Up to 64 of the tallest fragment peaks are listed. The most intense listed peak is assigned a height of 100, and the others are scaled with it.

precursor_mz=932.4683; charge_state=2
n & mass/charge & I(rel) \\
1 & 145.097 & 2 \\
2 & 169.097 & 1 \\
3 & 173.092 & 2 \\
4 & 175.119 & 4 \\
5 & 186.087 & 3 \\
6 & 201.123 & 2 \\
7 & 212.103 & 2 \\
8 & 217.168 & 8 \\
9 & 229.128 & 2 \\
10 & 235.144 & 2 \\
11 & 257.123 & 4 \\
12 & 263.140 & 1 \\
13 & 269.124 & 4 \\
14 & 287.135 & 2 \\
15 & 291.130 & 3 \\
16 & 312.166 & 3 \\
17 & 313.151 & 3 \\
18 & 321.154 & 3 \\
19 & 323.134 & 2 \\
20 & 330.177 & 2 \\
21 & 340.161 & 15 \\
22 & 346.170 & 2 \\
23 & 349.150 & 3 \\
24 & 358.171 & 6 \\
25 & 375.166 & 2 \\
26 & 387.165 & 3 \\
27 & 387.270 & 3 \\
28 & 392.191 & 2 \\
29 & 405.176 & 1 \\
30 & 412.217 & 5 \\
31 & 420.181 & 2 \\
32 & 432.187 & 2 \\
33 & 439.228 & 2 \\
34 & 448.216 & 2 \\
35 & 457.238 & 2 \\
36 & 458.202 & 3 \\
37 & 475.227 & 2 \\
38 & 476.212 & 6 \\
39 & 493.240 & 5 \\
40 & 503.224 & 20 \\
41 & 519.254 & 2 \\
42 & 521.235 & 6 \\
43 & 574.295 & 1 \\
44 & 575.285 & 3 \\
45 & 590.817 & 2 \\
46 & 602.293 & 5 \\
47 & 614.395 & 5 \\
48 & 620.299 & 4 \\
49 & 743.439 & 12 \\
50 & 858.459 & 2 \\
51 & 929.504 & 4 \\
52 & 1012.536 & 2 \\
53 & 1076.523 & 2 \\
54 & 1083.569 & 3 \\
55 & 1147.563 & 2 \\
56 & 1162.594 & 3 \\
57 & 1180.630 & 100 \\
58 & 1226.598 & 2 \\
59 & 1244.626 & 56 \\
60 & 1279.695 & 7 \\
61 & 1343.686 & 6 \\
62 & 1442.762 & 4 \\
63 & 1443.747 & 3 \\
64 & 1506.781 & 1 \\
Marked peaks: 175.119 = y1+ +R | 387.270 = y3+ +IV | 614.395 = y5+ +NI | 743.439 = y6+ +E | 858.459 = y7+ +D | 929.504 = y8+ +A | 1076.523 = y9+ +M(+15.99) | 1147.563 = y10+ +A | 574.295 = y10++ | 1244.626 = y11+ +P | 1343.686 = y12+ +V | 1506.781 = y13+ +Y | 173.092 = b2+ +TA | 287.135 = b4+ +GG | 358.171 = b5+ +A | 521.235 = b6+ +Y | 620.299 = b7+ +V | 1012.536 = y9-CH4SO+ | 1083.569 = y10-CH4SO+ | 1180.630 = y11-CH4SO+ | 1226.598 = y11-H2O+ | 1279.695 = y12-CH4SO+ | 1442.762 = y13-CH4SO+ | 212.103 = b3-H2O+ | 269.124 = b4-H2O+ | 340.161 = b5-H2O+ | 503.224 = b6-H2O+ | 602.293 = b7-H2O+ | 145.097 = a2+ | 330.177 = a5+ | 493.240 = a6+ | 169.097 = internal PA | 186.087 = internal AGG | 235.144 = internal YV-CO | 257.123 = internal AGGA | 263.140 = internal YV | 349.150 = internal GGAY | 387.165 = internal PAM(+15.99)A
Peptide matches: {"TAGGAYVPAM(+15.99)ADENIIVR": "99%"}
PTMs: oxidation on M10
Molecular formula: C80H130N22O27S
Monoisotopic mass: 1862.9196 Da
Precursor error: +1.3 ppm
Explained intensity: 81%
Bonds covered: 13 of 17
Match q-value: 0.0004
Species: Homo sapiens
Neutral mass: 1862.922 Da
Order not shown by the fragments: T1-A2, N14-I15, I16-V17

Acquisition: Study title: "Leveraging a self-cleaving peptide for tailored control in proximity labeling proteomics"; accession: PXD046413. The biological source of the sample is Homo sapiens. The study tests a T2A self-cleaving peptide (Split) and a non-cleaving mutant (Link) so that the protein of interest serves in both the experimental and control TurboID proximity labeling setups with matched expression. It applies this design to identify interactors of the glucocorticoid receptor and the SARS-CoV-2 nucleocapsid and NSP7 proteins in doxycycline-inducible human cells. The sample: material: cells; extract: streptavidin pull-down of biotinylated proteins. Enzyme: trypsin. Mass spectrometer used: Q Exactive HF. The software merged each recognised isotope cluster into one peak at charge 1.